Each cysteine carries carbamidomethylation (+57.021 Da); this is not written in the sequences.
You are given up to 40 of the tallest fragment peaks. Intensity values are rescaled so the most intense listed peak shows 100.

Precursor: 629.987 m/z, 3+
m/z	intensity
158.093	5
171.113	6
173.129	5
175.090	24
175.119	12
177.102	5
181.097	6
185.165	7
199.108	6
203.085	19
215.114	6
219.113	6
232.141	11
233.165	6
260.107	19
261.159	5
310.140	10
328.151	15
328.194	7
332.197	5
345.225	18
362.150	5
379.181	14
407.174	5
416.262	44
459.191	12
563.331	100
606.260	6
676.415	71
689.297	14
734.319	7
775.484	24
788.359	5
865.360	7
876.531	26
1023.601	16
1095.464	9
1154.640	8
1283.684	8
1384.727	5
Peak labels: 175.12 y1; 232.14 y2; 345.23 y3; 416.26 y4; 563.33 y5; 676.42 y6; 775.48 y7; 876.53 y8; 1023.60 y9; 1154.64 y10; 1283.68 y11; 1384.73 y12; 203.09 b2; 260.11 b3; 407.17 b4; 734.32 b7; 865.36 b8; 158.09 y1-NH3; 215.11 y2-NH3; 328.19 y3-NH3; 1095.46 b10-H2O; 175.09 a2; 379.18 a4; 171.11 int LG; 181.10 int PT-H2O; 199.11 int PT; 219.11 int FA; 233.17 int LF-CO; 261.16 int LF; 310.14 int PTE-H2O; 328.15 int PTE; 332.20 int LFA; 459.19 int PTEM; 606.26 int PTEMF
Call: AMGFPTEMFTVLFALGR (prob. 0.99)
Theoretical neutral mass: 1886.9423 Da | Bond coverage: 15 of 16 | Protein: Citrate synthase (gltA2, A0ABY3Z882) | Protein's organism: Streptomyces rimosus | Order taken from the database: A1-M2

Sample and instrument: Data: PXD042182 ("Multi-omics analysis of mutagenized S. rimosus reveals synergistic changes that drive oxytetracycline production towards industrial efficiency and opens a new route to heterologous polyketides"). The sample analysed here came from Streptomyces rimosus subsp. rimosus. The peptides result from digestion with trypsin. These spectra were measured on Q Exactive HF. The peak lists were processed by MaxQuant, which moves fragments of known charge to their 1+ m/z.